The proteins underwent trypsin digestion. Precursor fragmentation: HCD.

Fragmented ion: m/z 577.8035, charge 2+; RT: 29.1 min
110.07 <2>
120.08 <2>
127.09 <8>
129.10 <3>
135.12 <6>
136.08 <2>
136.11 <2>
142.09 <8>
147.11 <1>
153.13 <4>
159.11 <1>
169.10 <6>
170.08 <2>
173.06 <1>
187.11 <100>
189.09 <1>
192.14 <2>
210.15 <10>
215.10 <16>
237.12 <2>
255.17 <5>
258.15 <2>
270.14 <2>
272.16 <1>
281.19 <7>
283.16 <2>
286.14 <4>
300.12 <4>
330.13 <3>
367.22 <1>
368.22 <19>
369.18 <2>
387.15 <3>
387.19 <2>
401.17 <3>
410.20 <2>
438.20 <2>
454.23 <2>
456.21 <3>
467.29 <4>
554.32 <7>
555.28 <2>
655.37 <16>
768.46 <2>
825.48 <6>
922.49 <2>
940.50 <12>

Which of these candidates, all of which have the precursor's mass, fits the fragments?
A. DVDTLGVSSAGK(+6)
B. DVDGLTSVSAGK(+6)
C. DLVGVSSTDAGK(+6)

Candidate B, DVDGLTSVSAGK(+6). For the b and y ions, the match counts are 9 for A, 13 for B and 3 for C.

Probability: 99%
What each peak is: 153.13 y1, 210.15 y2, 281.19 y3, 368.22 y4, 467.29 y5, 554.32 y6, 655.37 y7, 768.46 y8, 825.48 y9, 940.50 y10, 215.10 b2, 330.13 b3, 387.15 b4, 135.12 y1-H2O, 136.11 y1-NH3, 192.14 y2-H2O, 922.49 y10-H2O, 187.11 a2, 173.06 int. DG, 189.09 int. TS, 258.15 int. VSA, 272.16 int. GLT, 286.14 int. DGL, 387.19 int. DGLT